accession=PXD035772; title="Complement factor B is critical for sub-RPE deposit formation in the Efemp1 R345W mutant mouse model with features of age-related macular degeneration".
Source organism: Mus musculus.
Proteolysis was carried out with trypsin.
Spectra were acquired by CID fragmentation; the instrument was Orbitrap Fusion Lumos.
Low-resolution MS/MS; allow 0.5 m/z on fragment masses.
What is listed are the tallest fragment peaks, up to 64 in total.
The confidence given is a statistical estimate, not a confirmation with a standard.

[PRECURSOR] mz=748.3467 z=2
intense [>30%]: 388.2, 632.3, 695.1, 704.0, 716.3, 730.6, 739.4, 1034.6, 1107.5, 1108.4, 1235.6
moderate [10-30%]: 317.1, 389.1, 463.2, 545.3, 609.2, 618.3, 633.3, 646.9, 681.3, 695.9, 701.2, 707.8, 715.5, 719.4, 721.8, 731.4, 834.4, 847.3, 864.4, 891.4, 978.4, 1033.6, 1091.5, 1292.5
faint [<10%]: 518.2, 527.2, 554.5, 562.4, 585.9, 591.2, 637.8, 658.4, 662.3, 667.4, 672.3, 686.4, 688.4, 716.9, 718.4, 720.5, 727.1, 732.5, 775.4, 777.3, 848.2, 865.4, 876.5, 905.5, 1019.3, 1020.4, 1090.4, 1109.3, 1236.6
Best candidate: (tmt)-SAPFSDGSEQGNA
Probability correct: 99%
Competing matches: -
PTMs: a TMT 6/10/11-plex tag on the N-terminus
Error: -0.1 ppm
Intensity explained: 48%
Cleavages seen: 10 of 12
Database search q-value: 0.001
From protein: Pregnancy zone protein (Pzp, Q61838)
Taxon: Mus musculus
Precursor neutral mass: 1494.679 Da
Peak annotations:
m/z 317.1: b1
m/z 388.2: b2
m/z 389.1: y4
m/z 518.2: y5
m/z 632.3: b4
m/z 633.3: b4 M+1
m/z 662.3: y7
m/z 701.2: b5-H2O
m/z 719.4: b5
m/z 720.5: b5 M+1
m/z 739.4: parent-H2O 2+
m/z 777.3: y8
m/z 834.4: b6
m/z 847.3: y9-NH3
m/z 848.2: y9-NH3 M+1
m/z 864.4: y9
m/z 865.4: y9 M+1
m/z 891.4: b7
m/z 978.4: b8
m/z 1090.4: y11-H2O
m/z 1091.5: y11-NH3
m/z 1107.5: b9
m/z 1108.4: y11
m/z 1109.3: y11 M+1
m/z 1235.6: b10
m/z 1236.6: b10 M+1
m/z 1292.5: b11